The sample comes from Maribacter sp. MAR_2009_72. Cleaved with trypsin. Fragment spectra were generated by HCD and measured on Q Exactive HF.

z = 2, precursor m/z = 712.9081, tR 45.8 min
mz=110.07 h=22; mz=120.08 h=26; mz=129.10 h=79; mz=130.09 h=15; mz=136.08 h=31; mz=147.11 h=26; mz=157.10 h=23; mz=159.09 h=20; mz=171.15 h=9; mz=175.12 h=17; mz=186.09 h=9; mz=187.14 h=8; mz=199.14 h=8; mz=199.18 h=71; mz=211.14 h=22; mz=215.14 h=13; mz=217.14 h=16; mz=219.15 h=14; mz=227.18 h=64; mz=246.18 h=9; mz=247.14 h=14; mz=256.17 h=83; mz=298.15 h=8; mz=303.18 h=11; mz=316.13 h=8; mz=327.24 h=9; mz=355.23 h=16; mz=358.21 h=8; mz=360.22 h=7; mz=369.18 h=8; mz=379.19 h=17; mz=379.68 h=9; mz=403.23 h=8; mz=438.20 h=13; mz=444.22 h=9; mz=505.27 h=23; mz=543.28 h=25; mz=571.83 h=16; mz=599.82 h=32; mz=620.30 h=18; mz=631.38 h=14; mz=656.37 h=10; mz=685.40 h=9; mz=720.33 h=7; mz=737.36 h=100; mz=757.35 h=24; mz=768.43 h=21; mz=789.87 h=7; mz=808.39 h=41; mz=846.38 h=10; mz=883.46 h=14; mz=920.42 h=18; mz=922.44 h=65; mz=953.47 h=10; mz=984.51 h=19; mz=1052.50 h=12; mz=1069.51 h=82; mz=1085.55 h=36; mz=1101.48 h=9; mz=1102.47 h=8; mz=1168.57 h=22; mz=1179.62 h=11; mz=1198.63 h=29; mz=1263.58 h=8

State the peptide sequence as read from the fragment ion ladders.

Taking the precursor at m/z 712.9081 with its charge of 2+, we get a neutral mass of 1423.802 Da.

With water plus a proton (19.018) as the starting point, the y ladder from the C-terminus reads:
y1 147.11: +128.09 = K
y2 246.18: +99.07 = V
y3 360.22: +114.04 = N
y? 631.38: +271.16 = an unassigned stretch
y? 768.43: +137.05 = H
y? 883.46: +115.03 = D
y? 984.51: +101.05 = T
y? 1085.55: +101.04 = T
y? 1198.63: +113.08 = L/I
Remaining mass between the last y ion and MH+: 226.18 = tentatively L/I + L/I

b series, N-terminal residue first, counted from a proton (1.007):
b2 227.18: +226.17 = tentatively L/I + L/I
b? 1179.62: +952.44 = an unassigned stretch
What remains between the final b ion and the whole peptide (MH+, less water)? 227.18 = maybe K + V; order not shown

These singly charged ions give only part of the sequence: (226.17 Da)LTTDH(271.16 Da)NVK. Mass does not tell L from I, so L stands for either.

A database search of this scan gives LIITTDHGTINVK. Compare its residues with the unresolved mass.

226.17 Da is LI, whose residues add up to 226.168.
271.16 Da is GTI, whose residues add up to 271.153.
Whole peptide: calculated 1423.803 Da, measured 1423.802.

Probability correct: 0.99
Fragment annotation:
147.11: y1
246.18: y2
360.22: y3
631.38: y6
768.43: y7
883.46: y8
984.51: y9
1085.55: y10
543.28: y10 2+
1198.63: y11
599.82: y11 2+
656.37: y12 2+
227.18: b2
1179.62: b11
129.10: y1-H2O
130.09: y1-NH3
199.18: a2
110.07: imm H
Probably co-isolated: GVVVFNAPYSNTR (2+), giving b2 157.10, y1 175.12, b3 256.17, b4 355.23, y6 737.36, y7 808.39, y8 922.44, y9 1069.51, y10 1168.57